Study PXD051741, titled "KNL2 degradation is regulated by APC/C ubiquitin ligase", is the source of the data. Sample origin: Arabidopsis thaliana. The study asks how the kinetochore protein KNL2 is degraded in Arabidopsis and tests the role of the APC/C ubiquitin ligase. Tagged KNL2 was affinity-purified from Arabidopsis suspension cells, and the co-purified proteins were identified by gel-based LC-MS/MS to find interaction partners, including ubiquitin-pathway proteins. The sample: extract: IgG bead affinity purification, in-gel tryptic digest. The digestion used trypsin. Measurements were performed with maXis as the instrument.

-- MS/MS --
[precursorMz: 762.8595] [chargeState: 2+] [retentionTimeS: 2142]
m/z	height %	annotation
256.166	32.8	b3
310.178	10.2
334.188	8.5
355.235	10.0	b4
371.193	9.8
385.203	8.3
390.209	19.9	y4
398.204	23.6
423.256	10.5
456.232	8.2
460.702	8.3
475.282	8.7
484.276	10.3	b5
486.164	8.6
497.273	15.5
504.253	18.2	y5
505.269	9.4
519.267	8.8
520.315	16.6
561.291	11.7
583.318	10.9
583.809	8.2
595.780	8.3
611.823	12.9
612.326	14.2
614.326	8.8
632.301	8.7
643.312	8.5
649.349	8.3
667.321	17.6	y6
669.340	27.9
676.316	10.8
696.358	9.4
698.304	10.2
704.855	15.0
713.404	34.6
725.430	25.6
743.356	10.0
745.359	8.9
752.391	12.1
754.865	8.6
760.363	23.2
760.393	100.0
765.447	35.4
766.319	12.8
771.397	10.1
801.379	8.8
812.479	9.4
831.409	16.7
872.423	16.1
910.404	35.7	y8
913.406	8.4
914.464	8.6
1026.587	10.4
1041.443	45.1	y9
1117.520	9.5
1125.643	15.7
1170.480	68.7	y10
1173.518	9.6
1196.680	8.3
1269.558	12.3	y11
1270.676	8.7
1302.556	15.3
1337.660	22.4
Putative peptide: AALVEMNEYNASGR
Certainty: secure
Modifications: none
Molecular formula: C63H101N19O23S
Share of listed intensity explained: 26%
Backbone bonds with an ion: 7 of 13